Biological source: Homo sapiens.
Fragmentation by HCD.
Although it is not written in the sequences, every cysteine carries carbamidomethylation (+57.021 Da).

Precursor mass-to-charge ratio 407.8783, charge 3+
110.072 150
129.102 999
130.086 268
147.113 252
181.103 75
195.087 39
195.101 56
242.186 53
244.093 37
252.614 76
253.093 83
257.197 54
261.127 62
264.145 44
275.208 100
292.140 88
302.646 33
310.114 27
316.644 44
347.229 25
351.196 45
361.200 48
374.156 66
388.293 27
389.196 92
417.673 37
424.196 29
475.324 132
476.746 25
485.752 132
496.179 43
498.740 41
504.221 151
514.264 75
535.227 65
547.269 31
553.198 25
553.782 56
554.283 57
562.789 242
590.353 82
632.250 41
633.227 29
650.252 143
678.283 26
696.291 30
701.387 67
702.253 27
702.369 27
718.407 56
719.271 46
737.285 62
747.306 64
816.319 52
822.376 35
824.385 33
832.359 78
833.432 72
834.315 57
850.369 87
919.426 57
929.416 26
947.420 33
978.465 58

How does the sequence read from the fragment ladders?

The precursor has m/z 407.8783 and charge 3+, which gives a neutral mass of 1220.613 Da.

y ladder (C-terminus first), start = water + proton (19.018):
y1 147.113: +128.095 = K
y2 275.208: +128.095 = K
y3 388.293: +113.085 = L/I
y4 475.324: +87.031 = S
y5 590.353: +115.029 = D
y6 718.407: +128.054 = Q
y7 833.432: +115.025 = D
The whole peptide (MH+) lies 388.19 above the last y ion, matching a gap, not read here

b ladder, read from the N-terminal end, beginning with a proton (1.007):
b? 389.196: +388.189 = a gap, not read here
b? 504.221: +115.025 = D
b? 747.306: +243.085 = possibly D + Q, or E + N, or G + W (order not shown)
b? 947.420: +200.114 = possibly L/I + S, or T + V (order not shown)
Final b -> MH+ less water: 256.19 = maybe K + K

Together the steps give <gap 388.189>DQDSLKK, with each open stretch written as its mass. Each L may be isoleucine.

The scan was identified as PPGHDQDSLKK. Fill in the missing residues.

388.189 = PPGH (calculated 388.186)
Its calculated mass is 1220.615 Da, and the precursor gives 1220.613.

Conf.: 0.99
Peaks accounted for: 110.072 imm(H); 129.102 y1-H2O; 130.086 y1-NH3; 147.113 y1; 195.087 int(GH); 195.101 b4^2; 242.186 int(LK); 244.093 int(DQ); 252.614 b5^2; 253.093 int(HD); 257.197 y2-H2O; 275.208 y2; 292.140 int(PGH); 310.114 int(GHD); 316.644 b6^2; 351.196 y6-NH3^2; 361.200 a4; 374.156 b7^2; 388.293 y3; 389.196 b4; 417.673 b8^2; 475.324 y4; 476.746 y8-H2O^2; 485.752 y8^2; 496.179 int(HDQD); 504.221 b5; 514.264 y9^2; 535.227 int(PGHDQ); 553.782 y10-H2O^2; 554.283 y10-H2O^2 isotope; 562.789 y10^2; 590.353 y5; 650.252 int(PGHDQD); 701.387 y6-NH3; 718.407 y6; 747.306 b7; 833.432 y7; 919.426 a9; 929.416 b9-H2O; 947.420 b9